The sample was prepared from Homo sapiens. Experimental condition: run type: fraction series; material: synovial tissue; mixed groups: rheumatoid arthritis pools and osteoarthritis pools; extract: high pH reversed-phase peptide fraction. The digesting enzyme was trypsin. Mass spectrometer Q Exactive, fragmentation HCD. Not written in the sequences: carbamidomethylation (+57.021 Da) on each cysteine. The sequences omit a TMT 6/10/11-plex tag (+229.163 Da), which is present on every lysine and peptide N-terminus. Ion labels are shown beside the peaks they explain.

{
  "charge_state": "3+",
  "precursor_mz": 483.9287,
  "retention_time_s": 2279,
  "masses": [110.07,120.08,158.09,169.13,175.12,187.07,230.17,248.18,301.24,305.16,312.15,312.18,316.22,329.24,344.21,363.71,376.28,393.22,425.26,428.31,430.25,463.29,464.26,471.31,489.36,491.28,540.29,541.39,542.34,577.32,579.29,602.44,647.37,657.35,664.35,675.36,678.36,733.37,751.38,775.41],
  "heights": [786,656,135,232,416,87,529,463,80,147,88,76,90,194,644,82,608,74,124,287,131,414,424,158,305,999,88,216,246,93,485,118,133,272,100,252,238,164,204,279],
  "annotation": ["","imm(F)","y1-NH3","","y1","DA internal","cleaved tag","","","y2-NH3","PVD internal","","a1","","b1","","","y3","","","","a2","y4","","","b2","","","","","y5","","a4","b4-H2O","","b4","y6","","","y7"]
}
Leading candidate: NFPSPVDAAFR
Assignment confidence: 99%
Mods: only the fixed ones
Formula: C64[13C]4H101N16[15N]O18
Monoisotopic mass: 1448.7615 Da
Share of listed intensity explained: 57%
Bond coverage: 8 of 10
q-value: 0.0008
Observed mass: 1448.764 Da
Stretches of unproven order: P3-S4, A9-F10